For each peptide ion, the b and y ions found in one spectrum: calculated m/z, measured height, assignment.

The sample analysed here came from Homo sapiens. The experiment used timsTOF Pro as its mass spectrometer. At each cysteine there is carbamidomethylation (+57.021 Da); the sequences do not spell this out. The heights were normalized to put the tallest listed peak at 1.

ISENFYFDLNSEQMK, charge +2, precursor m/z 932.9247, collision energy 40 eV
```text
{622.29, 1.000} (y5)
{736.33, 0.976} (y6)
{444.21, 0.502} (b4)
{330.17, 0.483} (b3)
{278.15, 0.443} (y2)
{406.21, 0.419} (y3)
{535.25, 0.409} (y4)
{754.34, 0.374} (b6)
{591.28, 0.345} (b5)
{964.44, 0.340} (y8)
{849.41, 0.325} (y7)
{1111.51, 0.281} (y9)
{1129.52, 0.266} (b9)
{1274.57, 0.266} (y10)
{1535.68, 0.222} (y12)
{901.41, 0.202} (b7)
{1016.44, 0.202} (b8)
```

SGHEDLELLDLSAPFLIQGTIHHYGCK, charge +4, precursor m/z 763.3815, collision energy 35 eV
```text
{526.19, 1.000} (b5)
{881.40, 0.927} (b8)
{787.40, 0.878} (y13^2)
{384.66, 0.866} (b7^2)
{994.48, 0.787} (b9)
{1109.51, 0.762} (b10)
{555.26, 0.726} (b10^2)
{600.78, 0.701} (y10^2)
{1029.02, 0.677} (y18^2)
{768.32, 0.652} (b7)
{664.29, 0.646} (y5)
{835.93, 0.640} (y14^2)
{639.27, 0.628} (b6)
{713.87, 0.616} (y12^2)
{914.96, 0.616} (y16^2)
{611.80, 0.610} (b11^2)
{801.35, 0.567} (y6)
{871.45, 0.518} (y15^2)
{657.32, 0.506} (y11^2)
{527.23, 0.488} (y4)
{655.32, 0.469} (b12^2)
{364.16, 0.378} (y3)
{441.20, 0.354} (b8^2)
{914.43, 0.305} (y7)
{1313.64, 0.299} (y11)
{1072.50, 0.274} (y9)
{1426.73, 0.256} (y12)
{1200.56, 0.201} (y10)
{497.75, 0.134} (b9^2)
{1222.59, 0.128} (b11)
{971.50, 0.122} (y17^2)
{1085.56, 0.122} (y19^2)
```

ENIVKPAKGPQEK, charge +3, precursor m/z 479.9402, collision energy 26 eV
```text
{427.74, 1.000} (y8^2)
{654.89, 0.791} (y12^2)
{491.79, 0.560} (y9^2)
{854.47, 0.463} (y8)
{982.57, 0.358} (y9)
{558.29, 0.246} (y5)
{686.38, 0.067} (y6)
```

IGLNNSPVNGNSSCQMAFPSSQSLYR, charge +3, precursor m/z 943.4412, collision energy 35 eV
```text
{937.47, 1.000} (y8)
{542.77, 0.636} (y9^2)
{469.24, 0.607} (y8^2)
{538.30, 0.519} (y4)
{377.20, 0.500} (y6^2)
{840.42, 0.458} (y7)
{512.28, 0.453} (b5)
{284.20, 0.439} (b3)
{931.91, 0.439} (y16^2)
{451.27, 0.411} (y3)
{1115.50, 0.411} (y20^2)
{338.18, 0.378} (y2)
{398.24, 0.336} (b4)
{787.86, 0.332} (y13^2)
{1155.58, 0.332} (y10)
{1414.64, 0.332} (b14)
{795.44, 0.318} (b8)
{874.89, 0.318} (y15^2)
{1254.61, 0.318} (b13)
{599.31, 0.304} (b6)
{1084.54, 0.304} (y9)
{960.42, 0.299} (y17^2)
{1286.62, 0.248} (y11)
{643.81, 0.243} (y11^2)
{1414.68, 0.234} (y12)
{1017.44, 0.220} (y18^2)
{909.48, 0.210} (b9)
{1159.02, 0.196} (y21^2)
{753.39, 0.159} (y6)
{1080.54, 0.159} (b11)
{1167.58, 0.042} (b12)
```